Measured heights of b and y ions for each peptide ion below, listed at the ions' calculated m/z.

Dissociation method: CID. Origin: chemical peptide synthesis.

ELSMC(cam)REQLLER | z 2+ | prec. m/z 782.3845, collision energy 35
243.134; 1% b2
304.162; 3% y2
330.166; 1% b3
389.173; 1% b6^2
394.219; 1% y6^2
417.246; 6% y3
461.206; 1% b4
472.270; 3% y7^2
517.723; 1% b8^2
530.330; 8% y4
552.285; 2% y8^2
574.265; 3% b9^2
617.805; 5% y9^2
621.237; 1% b5
630.807; 1% b10^2
658.388; 20% y5
661.321; 8% y10^2
695.329; 1% b11^2
717.863; 100% y11^2
777.338; 1% b6
787.431; 13% y6
906.381; 16% b7
943.532; 1% y7
1034.439; 8% b8
1103.563; 1% y8
1147.523; 12% b9
1234.603; 1% y9
1260.608; 15% b10
1321.635; 1% y10
1389.650; 38% b11
1434.719; 1% y11

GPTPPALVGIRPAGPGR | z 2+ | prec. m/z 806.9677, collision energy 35
232.140; 1% y2
256.129; 1% b3
329.193; 2% y3
353.182; 1% b4
386.215; 4% y4
412.248; 1% y8^2
450.235; 2% b5
490.293; 1% y10^2
521.272; 2% b6
530.319; 1% b11^2
546.835; 4% y11^2
554.305; 30% y6
582.354; 1% y12^2
614.364; 1% b13^2
630.880; 2% y13^2
634.356; 3% b7
679.407; 100% y14^2
691.401; 1% b15^2
710.406; 3% y7
719.912; 3% b16^2
729.931; 17% y15^2
733.424; 7% b8
778.457; 6% y16^2
790.446; 5% b9
823.490; 3% y8
880.511; 5% y9
903.530; 2% b10
979.580; 3% y10
1059.631; 16% b11
1092.664; 2% y11
1163.701; 1% y12
1227.721; 2% b13
1260.754; 4% y13
1284.742; 2% b14
1357.806; 2% y14
1381.795; 1% b15
1438.817; 6% b16
1458.854; 1% y15

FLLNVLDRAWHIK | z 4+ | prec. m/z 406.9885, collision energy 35
133.090; 2% y3^3
147.113; 11% y1
195.117; 2% y4^3
199.132; 5% y3^2
260.197; 4% y2
261.160; 25% b2
270.829; 7% y6^3
292.171; 1% y4^2
309.172; 4% y7^3
346.866; 6% y8^3
374.244; 7% b3
379.889; 12% y9^3
455.598; 100% y11^3
455.919; 100% b11^3
463.254; 38% y7^2
486.287; 1% b8^2
488.287; 16% b4
493.293; 12% y12^3
493.614; 12% b12^3
519.796; 60% y8^2
569.330; 34% y9^2
583.335; 2% y4
587.355; 15% b5
626.352; 20% y10^2
654.372; 1% y5
683.375; 2% b11^2
700.439; 2% b6
815.466; 1% b7
1042.604; 1% b9

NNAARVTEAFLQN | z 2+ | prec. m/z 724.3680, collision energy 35
229.093; 1% b2
261.119; 12% y2
300.130; 2% b3
364.196; 1% b7^2
371.167; 1% b4
374.203; 29% y3
428.717; 1% b8^2
464.236; 3% b9^2
521.272; 32% y4
527.268; 5% b5
537.770; 27% b10^2
539.288; 1% y9^2
592.309; 21% y5
594.312; 52% b11^2
610.325; 1% y11^2
626.337; 13% b6
658.341; 80% b12^2
667.347; 1% y12^2
727.385; 3% b7
822.399; 8% y7
856.427; 39% b8
921.468; 3% y8
927.464; 63% b9
1074.533; 100% b10
1077.569; 3% y9
1148.606; 3% y10
1187.617; 51% b11
1219.643; 2% y11
1315.675; 2% b12

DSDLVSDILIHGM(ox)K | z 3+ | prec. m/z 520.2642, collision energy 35
147.113; 1% y1
176.088; 1% y3^2
203.066; 7% b2
294.148; 1% y2
301.160; 2% y5^2
318.093; 12% b3
351.170; 3% y3
357.702; 2% y6^2
414.244; 13% y7^2
431.177; 13% b4
471.758; 10% y8^2
488.229; 5% y4
515.273; 5% y9^2
530.246; 5% b5
564.808; 100% y10^2
601.313; 5% y5
604.812; 1% b11^2
617.278; 1% b6
621.350; 37% y11^2
633.322; 1% b12^2
678.863; 89% y12^2
706.840; 1% b13^2
714.397; 5% y6
722.379; 4% y13^2
732.305; 1% b7
827.481; 2% y7
845.389; 1% b8
942.508; 1% y8
958.473; 1% b9
1029.540; 1% y9
1071.557; 1% b10

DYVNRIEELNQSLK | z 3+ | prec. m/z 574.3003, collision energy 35
174.118; 1% y3^2
238.147; 1% y4^2
260.197; 3% y2
279.098; 28% b2
295.169; 2% y5^2
347.229; 5% y3
351.711; 2% y6^2
378.166; 8% b3
381.201; 5% b6^2
416.232; 3% y7^2
475.287; 6% y4
480.753; 3% y8^2
492.209; 7% b4
510.243; 16% b8^2
537.295; 6% y9^2
589.330; 23% y5
615.346; 7% y10^2
623.807; 10% b10^2
648.310; 8% b5
672.367; 58% y11^2
687.836; 4% b11^2
702.414; 11% y6
721.902; 100% y12^2
731.352; 6% b12^2
761.394; 10% b6
787.894; 7% b13^2
803.433; 2% y13^2
831.457; 16% y7
890.437; 4% b7
960.500; 8% y8
1019.479; 7% b8
1073.584; 1% y9
1132.563; 1% b9
1246.606; 1% b10

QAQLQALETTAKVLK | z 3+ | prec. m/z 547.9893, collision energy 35
147.113; 1% y1
180.136; 1% y3^2
200.103; 2% b2
244.184; 1% y4^2
260.197; 2% y2
279.702; 1% y5^2
328.162; 1% b3
330.226; 4% y6^2
359.265; 3% y3
380.750; 13% y7^2
441.246; 4% b4
445.271; 11% y8^2
487.360; 4% y4
537.332; 60% y10^2
558.397; 7% y5
569.304; 1% b5
601.361; 100% y11^2
640.341; 7% b6
642.351; 2% b12^2
657.903; 84% y12^2
659.445; 23% y6
691.886; 2% b13^2
721.932; 38% y13^2
748.428; 7% b14^2
753.425; 1% b7
757.451; 5% y14^2
760.493; 15% y7
882.468; 1% b8
889.535; 13% y8
983.516; 1% b9
1002.619; 2% y9
1073.656; 1% y10
1155.600; 1% b11
1201.715; 1% y11